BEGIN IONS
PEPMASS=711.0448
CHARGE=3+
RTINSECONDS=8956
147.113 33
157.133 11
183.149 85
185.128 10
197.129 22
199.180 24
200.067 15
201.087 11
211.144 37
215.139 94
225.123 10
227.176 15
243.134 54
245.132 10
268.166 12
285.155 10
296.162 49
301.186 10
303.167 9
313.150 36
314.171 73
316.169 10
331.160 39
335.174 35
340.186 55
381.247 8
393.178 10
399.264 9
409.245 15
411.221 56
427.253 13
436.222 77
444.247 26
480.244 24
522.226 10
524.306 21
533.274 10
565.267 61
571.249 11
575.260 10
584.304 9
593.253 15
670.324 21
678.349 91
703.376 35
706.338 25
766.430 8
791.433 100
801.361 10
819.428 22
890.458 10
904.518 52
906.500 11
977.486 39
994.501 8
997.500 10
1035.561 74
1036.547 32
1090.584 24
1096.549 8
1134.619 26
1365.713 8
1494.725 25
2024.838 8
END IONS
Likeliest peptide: EIALPIEAC[Carbamidomethyl]VMLLLETGMK (99%)
Modified residues: carbamidomethylation on C9
Molecular formula: C94H163N21O28S3
Theoretical neutral mass: 2130.1139 Da
Mass error: -0.6 ppm
Explained intensity: 74%
Observed mass: 2130.113 Da
Explained peaks:
* 147.113 = y1
* 335.174 = y3
* 436.222 = y4
* 565.267 = y5
* 678.349 = y6
* 791.433 = y7
* 904.518 = y8
* 1035.561 = y9
* 1134.619 = y10
* 1365.713 = y12
* 1494.725 = y13
* 243.134 = b2
* 314.171 = b3
* 427.253 = b4
* 524.306 = b5
* 766.430 = b7
* 997.500 = b9
* 331.160 = y6-NH3++
* 444.247 = y8-NH3++
* 225.123 = b2-H2O
* 296.162 = b3-H2O
* 409.245 = b4-H2O
* 215.139 = a2
* 157.133 = int(IA-CO)
* 183.149 = int(LP-CO)
* 185.128 = int(IA)
* 199.180 = int(LL-CO)
* 201.087 = int(EA)
* 211.144 = int(LP)
* 227.176 = int(LL)
* 245.132 = int(ML)
* 340.186 = int(PIE)
* 411.221 = int(PIEA)
* 670.324 = int(PIEAC[Carbamidomethyl]V)

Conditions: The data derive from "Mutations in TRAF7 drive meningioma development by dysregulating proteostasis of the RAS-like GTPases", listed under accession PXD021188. The sample was obtained from Homo sapiens. Sample details: material: primary meningeal cells; extract: tryptic digest, total proteome. Protein digestion was performed with trypsin. Spectra from Q Exactive HF.